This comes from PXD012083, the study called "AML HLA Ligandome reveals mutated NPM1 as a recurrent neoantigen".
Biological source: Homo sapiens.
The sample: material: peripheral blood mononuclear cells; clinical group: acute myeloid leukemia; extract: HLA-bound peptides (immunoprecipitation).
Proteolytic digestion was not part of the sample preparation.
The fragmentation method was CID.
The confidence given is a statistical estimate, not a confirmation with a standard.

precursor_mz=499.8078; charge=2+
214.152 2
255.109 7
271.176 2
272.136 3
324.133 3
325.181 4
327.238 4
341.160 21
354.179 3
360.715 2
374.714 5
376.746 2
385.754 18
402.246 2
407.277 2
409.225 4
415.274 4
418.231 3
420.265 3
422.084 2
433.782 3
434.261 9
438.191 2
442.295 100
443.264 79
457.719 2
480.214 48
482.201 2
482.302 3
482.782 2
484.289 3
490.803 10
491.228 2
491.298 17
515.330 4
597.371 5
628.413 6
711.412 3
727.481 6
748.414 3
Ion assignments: {"442.30": "y7++", "491.30": "parent-NH3++", "490.80": "parent-H2O++", "434.26": "b7++", "255.11": "b2-NH3", "628.41": "y5", "727.48": "y6", "597.37": "b5", "515.33": "y4", "272.14": "b2", "484.29": "b4", "354.18": "b3-NH3", "433.78": "y7-NH3++", "711.41": "b6", "402.25": "y3", "271.18": "y2-NH3"}
Interpretation: DRVLINRI - 0.80 / DRVIINRL - 0.20
Observed mass: 997.601 Da